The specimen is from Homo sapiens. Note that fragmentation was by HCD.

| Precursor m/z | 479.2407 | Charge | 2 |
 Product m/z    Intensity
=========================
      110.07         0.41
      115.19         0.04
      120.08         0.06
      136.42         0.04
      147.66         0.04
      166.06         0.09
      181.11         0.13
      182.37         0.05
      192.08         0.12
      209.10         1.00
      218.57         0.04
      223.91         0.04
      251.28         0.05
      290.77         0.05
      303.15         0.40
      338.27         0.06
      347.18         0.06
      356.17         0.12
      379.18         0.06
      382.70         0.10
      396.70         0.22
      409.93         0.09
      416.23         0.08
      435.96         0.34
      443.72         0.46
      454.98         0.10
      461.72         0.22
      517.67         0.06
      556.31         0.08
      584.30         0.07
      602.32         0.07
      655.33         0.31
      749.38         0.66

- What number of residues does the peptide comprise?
  Its length is 7 residues.

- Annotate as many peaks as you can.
  209.10 b2+; 749.38 y5+; 443.72 y6++; 110.07 immonium H; 303.15 y2+; 655.33 b5+; 396.70 b6++; 181.11 a2+; 356.17 b3+; 416.23 y3+; 602.32 y4+; 584.30 y4-H2O+; 120.08 immonium F

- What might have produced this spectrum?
  AHFWLHF (prob. 99%)

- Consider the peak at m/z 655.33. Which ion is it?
  The ion b5+ accounts for m/z 655.33: the first 5 residues (AHFWL), charge 1+.

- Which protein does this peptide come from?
  Mitogen-activated protein kinase kinase kinase 6 (MAP3K6, O95382), residues 501 to 507.